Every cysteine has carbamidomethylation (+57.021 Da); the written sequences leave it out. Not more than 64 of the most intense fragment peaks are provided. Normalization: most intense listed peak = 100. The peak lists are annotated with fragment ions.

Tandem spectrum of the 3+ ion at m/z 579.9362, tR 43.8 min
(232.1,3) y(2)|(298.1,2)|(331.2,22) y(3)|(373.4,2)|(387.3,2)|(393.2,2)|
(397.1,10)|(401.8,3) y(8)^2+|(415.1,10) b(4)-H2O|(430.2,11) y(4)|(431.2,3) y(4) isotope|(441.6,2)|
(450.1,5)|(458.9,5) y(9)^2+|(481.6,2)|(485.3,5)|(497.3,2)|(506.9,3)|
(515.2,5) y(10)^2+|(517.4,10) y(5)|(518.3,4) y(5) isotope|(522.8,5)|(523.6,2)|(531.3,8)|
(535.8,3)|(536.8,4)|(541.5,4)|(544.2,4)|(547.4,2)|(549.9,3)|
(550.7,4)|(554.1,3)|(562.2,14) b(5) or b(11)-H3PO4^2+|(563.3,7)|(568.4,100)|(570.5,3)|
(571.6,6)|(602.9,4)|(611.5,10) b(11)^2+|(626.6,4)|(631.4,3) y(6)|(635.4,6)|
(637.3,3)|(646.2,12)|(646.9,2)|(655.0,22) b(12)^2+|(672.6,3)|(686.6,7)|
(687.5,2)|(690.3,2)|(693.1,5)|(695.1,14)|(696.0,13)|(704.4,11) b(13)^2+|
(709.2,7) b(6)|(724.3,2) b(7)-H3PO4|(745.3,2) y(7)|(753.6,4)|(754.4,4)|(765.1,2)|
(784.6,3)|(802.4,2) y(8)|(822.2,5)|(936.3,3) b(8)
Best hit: APS(ph)PEFLNGNNSVVGR
Confidence: 0.99
Monoisotopic mass: 1736.7883 Da
Error: -0.9 ppm
Share of listed intensity explained: 34%
Precursor neutral mass: 1736.787 Da
Stretches of unproven order: A1-F6, G15-R16

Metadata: This one is from Mus musculus. The sample: run type: fraction series; material: testis; extract: phosphopeptides, SCX-IMAC enrichment; fraction: 4. Digestion enzyme: trypsin. Tandem mass spectra were obtained on LTQ Orbitrap by means of CID fragmentation. Fragment m/z values are accurate only to about 0.5.